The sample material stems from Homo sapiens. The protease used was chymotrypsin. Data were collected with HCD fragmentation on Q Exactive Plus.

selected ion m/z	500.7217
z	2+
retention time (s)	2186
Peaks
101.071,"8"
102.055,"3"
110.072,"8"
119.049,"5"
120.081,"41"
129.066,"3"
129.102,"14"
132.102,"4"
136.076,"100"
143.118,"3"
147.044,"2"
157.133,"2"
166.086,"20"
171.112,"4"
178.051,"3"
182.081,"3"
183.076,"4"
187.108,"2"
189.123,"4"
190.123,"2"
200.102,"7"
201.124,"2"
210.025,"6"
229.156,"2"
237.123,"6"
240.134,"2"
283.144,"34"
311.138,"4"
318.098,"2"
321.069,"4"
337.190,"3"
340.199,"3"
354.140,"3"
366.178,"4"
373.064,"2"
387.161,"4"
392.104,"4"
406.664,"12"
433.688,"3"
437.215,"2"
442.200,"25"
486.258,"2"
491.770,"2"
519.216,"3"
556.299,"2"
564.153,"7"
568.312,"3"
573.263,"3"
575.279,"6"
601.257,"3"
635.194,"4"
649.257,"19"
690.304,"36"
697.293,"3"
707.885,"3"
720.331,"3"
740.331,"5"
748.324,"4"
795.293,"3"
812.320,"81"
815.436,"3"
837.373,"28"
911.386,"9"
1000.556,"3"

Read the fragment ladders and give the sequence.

Precursor (2+) at m/z 500.7217: neutral mass 999.429 Da.

y ladder as read from the C-terminus, with water plus a proton (19.018) as the base:
y2 189.123: +170.105 = maybe A + V, or G + L/I; order not shown
y? 575.279: +386.156 = an open gap
y? 690.304: +115.025 = D
y? 837.373: +147.069 = F
Step from the final y ion to the whole peptide (MH+): 163.06 = Y

With a proton (1.007) as the starting point, the b ladder from the N-terminus reads:
b2 311.138: +310.131 = maybe F + Y; order not shown
b? 697.293: +386.155 = an open gap
b? 812.320: +115.027 = D
b? 911.386: +99.066 = V
The whole peptide (MH+ - H2O) lies 71.04 above the last b ion, matching A

From b 697.293, y 575.279 and the neutral mass: 271.13 = maybe D + R; order not shown

These steps get as far as YFD<gap 271.13>DVA, leaving the gaps open.

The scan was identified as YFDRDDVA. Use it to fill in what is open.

The gap of 271.13 is RD, calculated 271.128.
The peptide's calculated mass is 999.430 Da.

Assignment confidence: secure
Peak identities: 120.081 (imm F), 136.076 (imm Y), 171.112 (y2-H2O+), 189.123 (y2+), 283.144 (a2+), 311.138 (b2+), 387.161 (internal-DRD), 406.664 (b6++), 575.279 (y5+), 690.304 (y6+), 697.293 (b5+), 795.293 (b6-NH3+), 812.320 (b6+), 837.373 (y7+), 911.386 (b7+)